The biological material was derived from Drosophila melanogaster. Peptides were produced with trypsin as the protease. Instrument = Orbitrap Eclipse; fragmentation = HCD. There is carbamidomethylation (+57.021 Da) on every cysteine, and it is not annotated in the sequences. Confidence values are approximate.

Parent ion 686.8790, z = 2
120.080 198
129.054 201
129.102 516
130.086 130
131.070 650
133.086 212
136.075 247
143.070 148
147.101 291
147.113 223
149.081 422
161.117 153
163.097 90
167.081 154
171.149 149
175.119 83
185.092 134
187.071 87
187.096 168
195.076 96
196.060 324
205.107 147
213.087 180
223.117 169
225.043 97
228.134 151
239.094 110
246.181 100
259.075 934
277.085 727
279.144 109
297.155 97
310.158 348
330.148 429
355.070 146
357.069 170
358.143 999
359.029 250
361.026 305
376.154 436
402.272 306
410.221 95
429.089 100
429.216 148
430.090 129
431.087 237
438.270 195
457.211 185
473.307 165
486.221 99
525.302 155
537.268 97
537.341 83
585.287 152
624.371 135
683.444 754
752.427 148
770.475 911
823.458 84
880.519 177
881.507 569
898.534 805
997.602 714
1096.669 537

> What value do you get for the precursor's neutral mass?
Neutral mass: 1371.743 Da; formula: (m/z − 1.00728) × 2.

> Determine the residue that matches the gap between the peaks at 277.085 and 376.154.
The difference is 99.069, which corresponds to valine (V), residue mass 99.068.

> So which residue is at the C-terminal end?
Lysine, written K.

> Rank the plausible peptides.
- EM(+15.99)VVQSPLAGVVK | near certain

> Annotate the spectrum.
y1-H2O+ = 129.102 | y1-NH3+ = 130.086 | y1+ = 147.113 | int. SP-H2O = 167.081 | int. SP = 185.092 | b2-CH4SO+ = 213.087 | int. VQ = 228.134 | y2+ = 246.181 | b2-H2O+ = 259.075 | b2+ = 277.085 | b3-H2O+ = 358.143 | b3+ = 376.154 | y4+ = 402.272 | int. PLAGV = 438.270 | b4-H2O+ = 457.211 | y5+ = 473.307 | int. PLAGVV = 537.341 | y7+ = 683.444 | y8+ = 770.475 | y9-H2O+ = 880.519 | y9-NH3+ = 881.507 | y9+ = 898.534 | y10+ = 997.602 | y11+ = 1096.669

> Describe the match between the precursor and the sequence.
The calculated value is m/z 686.8789, and the resulting error is +0.2 ppm.

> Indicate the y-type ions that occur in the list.
y1, y2, y4, y5, y7, y8, y9, y10 and y11.